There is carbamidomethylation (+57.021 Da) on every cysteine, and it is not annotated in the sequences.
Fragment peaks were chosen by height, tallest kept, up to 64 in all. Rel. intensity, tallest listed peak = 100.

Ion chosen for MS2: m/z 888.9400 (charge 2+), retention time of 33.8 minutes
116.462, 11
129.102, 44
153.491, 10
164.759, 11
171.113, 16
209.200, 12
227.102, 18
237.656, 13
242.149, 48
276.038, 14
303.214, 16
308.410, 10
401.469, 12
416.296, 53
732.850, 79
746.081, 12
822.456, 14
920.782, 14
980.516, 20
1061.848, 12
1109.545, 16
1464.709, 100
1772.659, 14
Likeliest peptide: LGAAPEEESAYVAGEKR (probable)
Monoisotopic mass: 1775.8690 Da; Mass error: -2.0 ppm; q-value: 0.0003; Neutral mass: 1775.865 Da; Residues the ladder does not order: L1-G2, P5-E7, S9-A10, Y11-E15, K16-R17
Labelled peaks:
mz,ion
1464.709,y13
732.850,y13++
242.149,b3
980.516,y9
227.102,PE internal
303.214,y2
171.113,b2
1109.545,y10
822.456,y7

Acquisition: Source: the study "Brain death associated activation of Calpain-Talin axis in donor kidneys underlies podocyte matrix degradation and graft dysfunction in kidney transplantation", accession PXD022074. Material from Homo sapiens was analysed. The sample: run type: fraction series; material: kidney cortex biopsy, pooled; fraction: gel slice 15. The proteins were cleaved with trypsin. Instrument: Q Exactive HF.